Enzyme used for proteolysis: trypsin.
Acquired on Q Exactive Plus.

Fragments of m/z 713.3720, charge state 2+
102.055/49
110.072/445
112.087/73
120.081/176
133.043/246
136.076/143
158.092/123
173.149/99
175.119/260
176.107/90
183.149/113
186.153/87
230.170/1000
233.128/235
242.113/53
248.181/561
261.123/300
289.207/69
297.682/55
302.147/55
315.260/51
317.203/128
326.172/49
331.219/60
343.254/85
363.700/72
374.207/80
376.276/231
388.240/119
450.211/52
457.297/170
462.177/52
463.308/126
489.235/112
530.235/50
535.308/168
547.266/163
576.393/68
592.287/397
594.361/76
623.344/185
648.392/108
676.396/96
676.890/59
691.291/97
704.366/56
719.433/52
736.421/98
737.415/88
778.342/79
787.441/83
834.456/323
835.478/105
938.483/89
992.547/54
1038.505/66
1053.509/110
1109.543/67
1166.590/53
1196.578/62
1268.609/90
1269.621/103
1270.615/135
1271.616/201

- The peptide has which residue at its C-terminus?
  Arginine, symbol R.

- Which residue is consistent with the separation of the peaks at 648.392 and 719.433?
  The spacing of 71.041 matches alanine (A), whose residue mass is 71.037.

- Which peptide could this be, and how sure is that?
  (tmt)-SAFIADLC(cam)GSR (prob. 99%)

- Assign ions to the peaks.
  [(230.170, "cleaved tag"), (592.287, "y5"), (834.456, "b6"), (175.119, "y1"), (133.043, "immonium C(cam)"), (120.081, "immonium F"), (535.308, "b3"), (317.203, "b1"), (158.092, "y1-NH3"), (388.240, "b2"), (648.392, "b4"), (112.087, "immonium R-NH3"), (289.207, "a1"), (1109.543, "y10"), (1038.505, "y9"), (704.366, "p-H2O++"), (302.147, "y3-NH3"), (719.433, "b5"), (462.177, "y4-NH3")]

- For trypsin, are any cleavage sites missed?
  Zero missed sites.

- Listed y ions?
  y1, y5, y9 and y10.